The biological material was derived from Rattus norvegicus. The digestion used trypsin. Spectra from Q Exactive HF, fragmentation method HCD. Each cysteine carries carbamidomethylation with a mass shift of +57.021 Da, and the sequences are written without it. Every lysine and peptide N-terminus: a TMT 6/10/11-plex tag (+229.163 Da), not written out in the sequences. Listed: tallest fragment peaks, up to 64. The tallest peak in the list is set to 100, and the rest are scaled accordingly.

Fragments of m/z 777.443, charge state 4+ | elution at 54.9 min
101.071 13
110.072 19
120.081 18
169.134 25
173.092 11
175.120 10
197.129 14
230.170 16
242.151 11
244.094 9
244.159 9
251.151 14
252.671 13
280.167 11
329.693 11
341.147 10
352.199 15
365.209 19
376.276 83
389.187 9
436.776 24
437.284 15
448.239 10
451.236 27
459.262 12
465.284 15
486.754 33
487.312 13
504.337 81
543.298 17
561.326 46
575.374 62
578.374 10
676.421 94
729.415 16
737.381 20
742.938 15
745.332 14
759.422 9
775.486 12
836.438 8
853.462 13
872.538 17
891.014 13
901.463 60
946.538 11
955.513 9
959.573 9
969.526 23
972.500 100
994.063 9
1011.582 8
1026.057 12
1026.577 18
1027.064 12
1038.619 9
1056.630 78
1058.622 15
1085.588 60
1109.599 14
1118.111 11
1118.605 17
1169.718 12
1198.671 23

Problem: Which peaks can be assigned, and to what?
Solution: 376.28 y1 +K, 504.34 y2 +Q, 252.67 y2^2, 575.37 y3 +A, 676.42 y4 +T, 775.49 y5 +V, 872.54 y6 +P, 436.78 y6^2, 959.57 y7 +S, 1056.63 y8 +P, 1169.72 y9 +L, 891.01 y14^2, 1011.58 y16^2 +LQ, 448.24 b1 +W[Dioxidation], 561.33 b2 +L, 729.42 b4 +PA, 901.46 b6 +GD, 972.50 b7 +A, 1085.59 b8 +L, 1198.67 b9 +L, 969.53 b15^2, 1026.06 b16^2 +L, 1118.11 b18^2 +PS, 487.31 y2-NH3, 244.16 y2-NH3^2, 1038.62 y8-H2O, 946.54 y15-NH3^2, 1109.60 b18-NH3^2, 169.13 PV-CO internal, 173.09 TA internal, 197.13 PV internal, 242.15 LQ internal, 244.09 AGD internal, 251.15 IH internal, 341.15 PAGD internal, 352.20 TIH internal, 389.19 LQM[Oxidation] internal, 465.28 ITIH internal, 101.07 Q immonium, 110.07 H immonium, 230.17 cleaved tag, 1118.61 b18^2+i

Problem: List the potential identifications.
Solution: W[Dioxidation]LPAGDALLQM[Oxidation]ITIHLPSPVTAQK
Confidence in the match: 90%

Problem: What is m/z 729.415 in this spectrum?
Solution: For m/z 729.415, the assignment is b4: the first 4 residues (WLPA), charge 1+.

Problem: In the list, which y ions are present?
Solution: y1, y2, y3, y4, y5, y6, y7, y8, y9, y14 and y16.